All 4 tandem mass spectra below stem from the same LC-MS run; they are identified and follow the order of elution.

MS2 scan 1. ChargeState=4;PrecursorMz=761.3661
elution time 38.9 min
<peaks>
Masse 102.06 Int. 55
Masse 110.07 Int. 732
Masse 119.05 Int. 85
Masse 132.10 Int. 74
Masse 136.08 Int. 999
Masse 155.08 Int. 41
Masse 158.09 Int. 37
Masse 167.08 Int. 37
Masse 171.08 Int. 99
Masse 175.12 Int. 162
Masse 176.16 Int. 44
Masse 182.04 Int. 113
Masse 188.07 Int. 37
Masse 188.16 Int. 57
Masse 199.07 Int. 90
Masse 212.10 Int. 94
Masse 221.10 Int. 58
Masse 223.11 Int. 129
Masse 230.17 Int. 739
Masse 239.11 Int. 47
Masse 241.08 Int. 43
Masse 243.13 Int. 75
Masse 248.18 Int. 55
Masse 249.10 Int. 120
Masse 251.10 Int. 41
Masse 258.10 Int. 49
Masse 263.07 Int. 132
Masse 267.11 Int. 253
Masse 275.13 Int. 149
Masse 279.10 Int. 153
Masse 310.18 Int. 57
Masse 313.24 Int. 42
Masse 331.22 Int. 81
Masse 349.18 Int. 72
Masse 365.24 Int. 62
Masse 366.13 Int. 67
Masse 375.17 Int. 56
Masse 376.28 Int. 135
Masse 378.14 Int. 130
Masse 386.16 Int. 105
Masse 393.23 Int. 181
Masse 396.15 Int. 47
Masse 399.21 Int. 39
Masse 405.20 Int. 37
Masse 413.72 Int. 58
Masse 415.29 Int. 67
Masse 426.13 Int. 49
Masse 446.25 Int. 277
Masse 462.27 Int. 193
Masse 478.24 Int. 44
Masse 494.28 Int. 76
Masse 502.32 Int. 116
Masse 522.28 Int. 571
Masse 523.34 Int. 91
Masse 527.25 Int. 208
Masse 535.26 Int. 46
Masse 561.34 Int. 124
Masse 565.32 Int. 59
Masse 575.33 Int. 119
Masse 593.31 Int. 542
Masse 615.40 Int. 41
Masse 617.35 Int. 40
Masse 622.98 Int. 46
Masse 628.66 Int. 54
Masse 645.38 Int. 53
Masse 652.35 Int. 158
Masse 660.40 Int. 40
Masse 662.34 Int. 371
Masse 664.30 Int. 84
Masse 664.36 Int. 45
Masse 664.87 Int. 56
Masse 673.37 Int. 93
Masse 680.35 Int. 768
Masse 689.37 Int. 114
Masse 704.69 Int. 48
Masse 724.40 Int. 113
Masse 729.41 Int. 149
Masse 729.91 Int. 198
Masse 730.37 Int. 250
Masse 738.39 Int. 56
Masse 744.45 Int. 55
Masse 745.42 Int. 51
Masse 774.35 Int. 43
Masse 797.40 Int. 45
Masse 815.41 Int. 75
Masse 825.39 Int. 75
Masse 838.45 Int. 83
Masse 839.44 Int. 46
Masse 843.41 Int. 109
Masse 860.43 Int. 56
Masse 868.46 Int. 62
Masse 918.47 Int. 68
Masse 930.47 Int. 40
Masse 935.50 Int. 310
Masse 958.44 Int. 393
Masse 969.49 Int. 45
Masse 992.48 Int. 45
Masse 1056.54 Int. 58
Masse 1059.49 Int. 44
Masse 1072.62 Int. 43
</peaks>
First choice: (tmt)-YEASYDM(ox)SDSGK(tmt)LESLQHHEEL
Certainty: 99%
Chemical formula: C125[13C]8H202N30[15N]2O47S; Precursor error: +0.8 ppm; Explained intensity: 63%; Protein match: ATP-dependent 6-phosphofructokinase, platelet type (Pfkp, Q9WUA3); Residues: 763-784; Species: Mus musculus
Fragment annotation: imm E (102.06) | imm H (110.07) | y1 (132.10) | imm Y (136.08) | int. SY-CO (223.11) | whole tag (230.17) | int. HE-CO (239.11) | y2-H2O (243.13) | int. HE-H2O (249.10) | int. SY (251.10) | int. DM(ox) (263.07) | int. HE (267.11) | int. HH (275.13) | int. YD (279.10) | a1 (365.24) | int. SYD (366.13) | int. HEE-H2O (378.14) | b1 (393.23) | int. HEE (396.15) | int. GK(tmt) (415.29) | int. YDM(ox) (426.13) | a2 (494.28) | int. SGK(tmt) (502.32) | b2 (522.28) | y4 (527.25) | a3 (565.32) | b3 (593.31) | int. SGK(tmt)L (615.40) | int. DSGK(tmt) (617.35) | a4 (652.35) | b4-H2O (662.34) | y5 (664.30) | b4 (680.35) | y6-H2O (774.35) | a5 (815.41) | b5-H2O (825.39) | b5 (843.41) | y13²⁺ (868.46) | b6 (958.44) | y15²⁺ (969.49) | y8 (992.48)

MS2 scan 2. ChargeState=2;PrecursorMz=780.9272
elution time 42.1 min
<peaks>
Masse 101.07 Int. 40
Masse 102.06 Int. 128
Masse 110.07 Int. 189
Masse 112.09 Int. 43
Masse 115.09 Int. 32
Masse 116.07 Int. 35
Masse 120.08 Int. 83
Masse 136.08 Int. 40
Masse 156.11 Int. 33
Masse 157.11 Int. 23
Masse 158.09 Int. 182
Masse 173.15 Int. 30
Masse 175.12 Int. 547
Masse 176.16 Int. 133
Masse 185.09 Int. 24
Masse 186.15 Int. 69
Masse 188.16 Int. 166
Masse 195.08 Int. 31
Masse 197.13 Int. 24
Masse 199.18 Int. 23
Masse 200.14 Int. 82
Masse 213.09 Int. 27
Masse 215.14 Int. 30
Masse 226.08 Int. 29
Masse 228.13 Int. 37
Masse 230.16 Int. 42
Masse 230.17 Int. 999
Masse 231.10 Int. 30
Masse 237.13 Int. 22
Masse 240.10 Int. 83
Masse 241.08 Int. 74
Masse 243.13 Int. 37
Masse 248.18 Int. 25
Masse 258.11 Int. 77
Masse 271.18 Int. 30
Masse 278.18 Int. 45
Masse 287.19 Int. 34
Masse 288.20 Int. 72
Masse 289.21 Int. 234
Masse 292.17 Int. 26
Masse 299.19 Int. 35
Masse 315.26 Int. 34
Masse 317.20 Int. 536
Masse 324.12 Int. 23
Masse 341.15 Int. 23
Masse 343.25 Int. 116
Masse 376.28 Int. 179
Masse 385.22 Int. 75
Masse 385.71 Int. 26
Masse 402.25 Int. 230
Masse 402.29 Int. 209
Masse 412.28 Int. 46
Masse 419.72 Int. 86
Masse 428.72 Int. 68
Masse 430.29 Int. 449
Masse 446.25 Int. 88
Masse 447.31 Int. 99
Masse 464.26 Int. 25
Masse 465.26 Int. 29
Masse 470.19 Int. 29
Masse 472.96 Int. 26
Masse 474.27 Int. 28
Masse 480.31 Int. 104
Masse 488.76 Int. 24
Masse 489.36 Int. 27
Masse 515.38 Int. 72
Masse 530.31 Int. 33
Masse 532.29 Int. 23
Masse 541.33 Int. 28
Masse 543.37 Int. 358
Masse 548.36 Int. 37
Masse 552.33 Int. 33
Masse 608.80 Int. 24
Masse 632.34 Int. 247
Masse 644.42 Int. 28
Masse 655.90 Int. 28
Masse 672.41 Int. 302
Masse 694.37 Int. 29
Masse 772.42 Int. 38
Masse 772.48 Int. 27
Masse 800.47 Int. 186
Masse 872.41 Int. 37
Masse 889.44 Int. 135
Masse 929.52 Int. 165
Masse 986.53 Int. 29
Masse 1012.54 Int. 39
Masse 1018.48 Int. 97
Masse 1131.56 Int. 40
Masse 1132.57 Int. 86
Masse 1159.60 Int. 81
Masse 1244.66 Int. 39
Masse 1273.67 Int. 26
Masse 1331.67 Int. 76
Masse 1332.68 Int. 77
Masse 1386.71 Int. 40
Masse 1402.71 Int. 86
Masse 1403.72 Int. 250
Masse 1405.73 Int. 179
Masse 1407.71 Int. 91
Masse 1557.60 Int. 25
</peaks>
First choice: (tmt)-SLLEQETENLR
Certainty: 99%
Chemical formula: C63[13C]4H114N17[15N]O24; Precursor error: +2.6 ppm; Explained intensity: 63%; Protein match: RB1-inducible coiled-coil protein 1 (Rb1cc1, Q9ESK9); Residues: 1087-1097; Species: Mus musculus
Fragment annotation: imm Q (101.07) | imm E (102.06) | imm R-NH3 (112.09) | y1-H2O (157.11) | y1-NH3 (158.09) | y1 (175.12) | int. NL-CO (200.14) | int. ET-H2O (213.09) | int. LE-CO (215.14) | int. NL (228.13) | whole tag (230.17) | int. ET (231.10) | int. EQ-H2O (240.10) | int. LE (243.13) | int. EQ (258.11) | y2-NH3 (271.18) | y2 (288.20) | a1 (289.21) | b1 (317.20) | y3-NH3 (385.22) | y3 (402.25) | a2 (402.29) | b2-H2O (412.28) | b2 (430.29) | a3 (515.38) | b3 (543.37) | y5 (632.34) | a4 (644.42) | b4 (672.41) | precursor-NH3²⁺ (772.42) | a5 (772.48) | b5 (800.47) | y7-NH3 (872.41) | y7 (889.44) | b6 (929.52) | y8 (1018.48) | y9 (1131.56) | b8 (1159.60) | y10 (1244.66)

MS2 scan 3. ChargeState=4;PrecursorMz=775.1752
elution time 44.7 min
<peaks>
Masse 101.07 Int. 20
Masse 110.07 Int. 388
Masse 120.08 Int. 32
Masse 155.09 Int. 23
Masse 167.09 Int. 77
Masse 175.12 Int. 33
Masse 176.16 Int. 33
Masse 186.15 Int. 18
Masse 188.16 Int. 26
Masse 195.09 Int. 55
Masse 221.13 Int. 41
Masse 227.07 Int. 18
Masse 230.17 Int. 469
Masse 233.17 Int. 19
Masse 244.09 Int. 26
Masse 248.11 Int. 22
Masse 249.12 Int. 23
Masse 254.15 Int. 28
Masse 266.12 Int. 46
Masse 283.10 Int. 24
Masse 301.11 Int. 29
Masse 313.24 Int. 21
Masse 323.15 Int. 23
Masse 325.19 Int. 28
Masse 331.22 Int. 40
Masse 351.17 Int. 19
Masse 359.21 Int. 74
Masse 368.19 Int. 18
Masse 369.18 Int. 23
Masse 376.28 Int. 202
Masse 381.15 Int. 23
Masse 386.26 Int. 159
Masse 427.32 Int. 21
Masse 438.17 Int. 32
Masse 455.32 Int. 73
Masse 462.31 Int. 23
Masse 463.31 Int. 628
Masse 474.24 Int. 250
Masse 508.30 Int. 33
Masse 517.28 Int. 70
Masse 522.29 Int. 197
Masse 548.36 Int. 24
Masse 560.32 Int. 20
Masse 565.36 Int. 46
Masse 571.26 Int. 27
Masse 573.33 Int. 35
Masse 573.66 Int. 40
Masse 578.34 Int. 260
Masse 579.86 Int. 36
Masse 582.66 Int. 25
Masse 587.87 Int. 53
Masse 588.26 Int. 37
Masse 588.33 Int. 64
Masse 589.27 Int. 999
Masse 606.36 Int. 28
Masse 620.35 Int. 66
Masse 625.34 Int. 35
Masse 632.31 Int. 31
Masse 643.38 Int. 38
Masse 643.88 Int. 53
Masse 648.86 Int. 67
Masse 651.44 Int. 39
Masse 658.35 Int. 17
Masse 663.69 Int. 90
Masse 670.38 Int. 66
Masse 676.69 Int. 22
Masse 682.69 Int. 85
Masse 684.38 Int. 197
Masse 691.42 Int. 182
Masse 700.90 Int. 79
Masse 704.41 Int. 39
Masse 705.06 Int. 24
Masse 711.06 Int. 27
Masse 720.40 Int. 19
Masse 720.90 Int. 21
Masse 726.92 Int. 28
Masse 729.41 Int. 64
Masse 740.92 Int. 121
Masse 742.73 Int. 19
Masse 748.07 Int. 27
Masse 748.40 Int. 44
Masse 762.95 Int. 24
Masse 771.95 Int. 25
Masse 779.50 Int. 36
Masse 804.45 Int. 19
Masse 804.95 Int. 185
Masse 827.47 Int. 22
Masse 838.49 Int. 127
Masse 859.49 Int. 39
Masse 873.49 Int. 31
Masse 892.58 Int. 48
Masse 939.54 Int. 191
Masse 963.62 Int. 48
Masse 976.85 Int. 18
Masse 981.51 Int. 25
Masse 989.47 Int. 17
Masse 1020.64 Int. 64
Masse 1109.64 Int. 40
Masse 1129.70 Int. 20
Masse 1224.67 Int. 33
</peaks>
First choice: (tmt)-EDDPK(tmt)PVGALAGHQDGITFIDSK(tmt)
Certainty: 99%
Chemical formula: C129[13C]12H224N31[15N]3O43; Precursor error: +0.5 ppm; Explained intensity: 75%; Protein match: DDB1- and CUL4-associated factor 11 (Dcaf11, Q91VU6); Residues: 342-364; Species: Mus musculus
Fragment annotation: imm Q (101.07) | imm H (110.07) | imm F (120.08) | int. GH-CO (167.09) | int. GH (195.09) | int. TF-CO (221.13) | whole tag (230.17) | int. QD (244.09) | int. TF (249.12) | int. PVG (254.15) | int. HQ (266.12) | int. QDG (301.11) | int. GHQ (323.15) | int. PVGA (325.19) | a1 (331.22) | b1 (359.21) | y1 (376.28) | int. HQD (381.15) | int. PK(tmt)-CO (427.32) | int. GHQD (438.17) | int. PK(tmt) (455.32) | y2 (463.31) | b2 (474.24) | b5²⁺ (522.29) | y3-H2O (560.32) | b3-H2O (571.26) | y3 (578.34) | b13³⁺ (582.66) | b3 (589.27) | b7²⁺ (620.35) | b14³⁺ (625.34) | b8²⁺ (648.86) | int. PK(tmt)PV (651.44) | b15³⁺ (663.69) | b16³⁺ (682.69) | b9²⁺ (684.38) | y4 (691.42) | b10²⁺ (740.92) | int. PK(tmt)PVGA (779.50) | b12²⁺ (804.95) | y5 (838.49) | b13²⁺ (873.49) | y6 (939.54) | y8 (1109.64) | y9 (1224.67)

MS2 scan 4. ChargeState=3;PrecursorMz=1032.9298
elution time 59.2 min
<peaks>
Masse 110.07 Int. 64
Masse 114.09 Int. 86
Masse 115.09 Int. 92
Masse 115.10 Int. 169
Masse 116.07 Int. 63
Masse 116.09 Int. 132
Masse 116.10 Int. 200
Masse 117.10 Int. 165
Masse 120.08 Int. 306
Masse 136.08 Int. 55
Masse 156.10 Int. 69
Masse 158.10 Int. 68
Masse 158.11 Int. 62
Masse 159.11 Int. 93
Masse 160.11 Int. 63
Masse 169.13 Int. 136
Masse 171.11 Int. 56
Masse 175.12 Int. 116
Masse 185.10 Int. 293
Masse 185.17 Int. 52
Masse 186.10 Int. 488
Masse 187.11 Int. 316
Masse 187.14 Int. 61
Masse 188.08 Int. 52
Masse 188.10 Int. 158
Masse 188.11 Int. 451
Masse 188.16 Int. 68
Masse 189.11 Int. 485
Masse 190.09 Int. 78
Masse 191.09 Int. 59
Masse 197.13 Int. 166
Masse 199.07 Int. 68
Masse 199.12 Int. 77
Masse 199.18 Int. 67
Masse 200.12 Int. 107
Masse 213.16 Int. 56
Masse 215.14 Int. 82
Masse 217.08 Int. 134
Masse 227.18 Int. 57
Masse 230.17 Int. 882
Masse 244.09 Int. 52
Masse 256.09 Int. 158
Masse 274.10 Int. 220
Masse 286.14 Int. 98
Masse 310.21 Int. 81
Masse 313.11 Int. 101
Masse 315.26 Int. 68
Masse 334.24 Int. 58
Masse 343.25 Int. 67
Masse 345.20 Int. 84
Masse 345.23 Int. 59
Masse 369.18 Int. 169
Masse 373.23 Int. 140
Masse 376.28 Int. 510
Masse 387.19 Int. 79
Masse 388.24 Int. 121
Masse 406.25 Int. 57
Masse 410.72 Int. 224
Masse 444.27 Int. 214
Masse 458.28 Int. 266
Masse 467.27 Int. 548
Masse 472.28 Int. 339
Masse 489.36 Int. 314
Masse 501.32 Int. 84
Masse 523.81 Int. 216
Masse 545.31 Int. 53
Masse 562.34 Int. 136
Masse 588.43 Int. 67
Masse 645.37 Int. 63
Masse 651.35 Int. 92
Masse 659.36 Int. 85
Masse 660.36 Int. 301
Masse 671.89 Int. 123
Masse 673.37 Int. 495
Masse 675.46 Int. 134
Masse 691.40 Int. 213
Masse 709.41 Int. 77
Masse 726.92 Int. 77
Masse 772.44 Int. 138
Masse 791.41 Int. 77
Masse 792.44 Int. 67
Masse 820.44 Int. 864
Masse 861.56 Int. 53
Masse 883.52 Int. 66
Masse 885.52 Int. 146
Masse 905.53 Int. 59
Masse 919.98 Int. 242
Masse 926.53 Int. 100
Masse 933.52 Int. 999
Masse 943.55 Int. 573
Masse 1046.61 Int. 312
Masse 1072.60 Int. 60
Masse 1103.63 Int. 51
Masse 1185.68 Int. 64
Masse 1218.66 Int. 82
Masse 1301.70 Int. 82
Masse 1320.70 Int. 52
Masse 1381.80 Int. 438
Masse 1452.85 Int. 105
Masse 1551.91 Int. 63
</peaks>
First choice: (tmt)-IDSQFLIGDTLLVAPVLEPGK(tmt)QER
Certainty: 99%
Chemical formula: C135[13C]8H236N32[15N]2O41; Precursor error: +1.3 ppm; Explained intensity: 43%; Protein match: Myogenesis-regulating glycosidase (Myorg, Q69ZQ1); Residues: 652-675; Species: Mus musculus
Fragment annotation: imm F (120.08) | y1 (175.12) | whole tag (230.17) | int. GDT-H2O (256.09) | int. GDT (274.10) | int. IGD (286.14) | int. PVL (310.21) | a1 (315.26) | b1 (343.25) | int. IGDT (387.19) | b2 (458.28) | y6²⁺ (472.28) | b3 (545.31) | a4 (645.37) | b4 (673.37) | y10²⁺ (691.40) | y11²⁺ (726.92) | b5 (820.44) | a6 (905.53) | y6-NH3 (926.53) | b6 (933.52) | y6 (943.55) | b7 (1046.61) | y7 (1072.60) | b8 (1103.63) | y8 (1185.68) | b9 (1218.66) | b10-H2O (1301.70) | y10 (1381.80) | y11 (1452.85) | y12 (1551.91)

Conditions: Sample species: Mus musculus. Recorded for this sample: strain: C57BL/6 background; material: tibialis anterior muscle; health: mixed: healthy and Duchenne muscular dystrophy models; time: 80 weeks of age; multiplexed genotypes: wild type, mdx, mdx52 (3 mice each); fraction: IEF fraction 34. Cleavage enzyme: trypsin. Fragmentation by HCD; spectra measured on Q Exactive.